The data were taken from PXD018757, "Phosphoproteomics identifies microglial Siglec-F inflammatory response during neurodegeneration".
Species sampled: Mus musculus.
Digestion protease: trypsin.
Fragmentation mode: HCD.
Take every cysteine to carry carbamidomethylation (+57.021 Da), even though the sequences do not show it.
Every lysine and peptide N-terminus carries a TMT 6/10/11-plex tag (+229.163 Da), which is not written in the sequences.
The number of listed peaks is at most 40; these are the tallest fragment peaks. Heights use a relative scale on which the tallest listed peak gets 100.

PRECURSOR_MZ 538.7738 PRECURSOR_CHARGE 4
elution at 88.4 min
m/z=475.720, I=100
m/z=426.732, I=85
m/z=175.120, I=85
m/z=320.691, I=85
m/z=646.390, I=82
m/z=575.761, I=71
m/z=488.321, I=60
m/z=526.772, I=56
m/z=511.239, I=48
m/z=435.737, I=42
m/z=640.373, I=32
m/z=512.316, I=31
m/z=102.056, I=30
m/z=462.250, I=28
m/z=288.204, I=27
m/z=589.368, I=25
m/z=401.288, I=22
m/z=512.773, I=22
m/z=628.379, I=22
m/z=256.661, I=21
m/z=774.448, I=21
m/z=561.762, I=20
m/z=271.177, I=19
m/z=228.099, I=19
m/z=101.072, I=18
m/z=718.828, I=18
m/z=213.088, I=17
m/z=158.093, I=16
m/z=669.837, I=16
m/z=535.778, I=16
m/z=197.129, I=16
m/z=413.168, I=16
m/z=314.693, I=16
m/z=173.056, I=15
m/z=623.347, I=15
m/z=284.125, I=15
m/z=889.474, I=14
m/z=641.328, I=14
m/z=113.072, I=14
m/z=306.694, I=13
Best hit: RGS(ph)QPDAELDGAGTSLLR
Est. probability: 0.99
Modifications: phosphorylation on S3
Elemental formula: C83[13C]4H148N26[15N]O34P
Precursor error: +6.3 ppm
Matched intensity: 83%
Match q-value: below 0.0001
Protein match: Proline-rich transmembrane protein 3 (Prrt3, Q6PE13)
Residues: 843-860
Organism: Mus musculus
Neutral mass: 2151.066 Da
Order not fixed by the main ion series: R1-D6, G11-A12
Fragment assignments: immonium Q at 101.07, immonium E at 102.06, y1-NH3 at 158.09, DG internal at 173.06, y1 at 175.12, PD internal at 213.09, b3-H3PO4^2 at 256.66, y2-NH3 at 271.18, PDA internal at 284.13, y2 at 288.20, y6-H2O^2 at 314.69, b4-H3PO4^2 at 320.69, y3 at 401.29, PDAE internal at 413.17, b6-H3PO4^2 at 426.73, b7-H3PO4^2 at 462.25, b6^2 at 475.72, y4 at 488.32, b7^2 at 511.24, b3-H3PO4 at 512.32, b8-H3PO4^2 at 526.77, b8^2 at 575.76, y5 at 589.37, y6-H2O at 628.38, b4-H3PO4 at 640.37, y6 at 646.39, y8 at 774.45, y9 at 889.47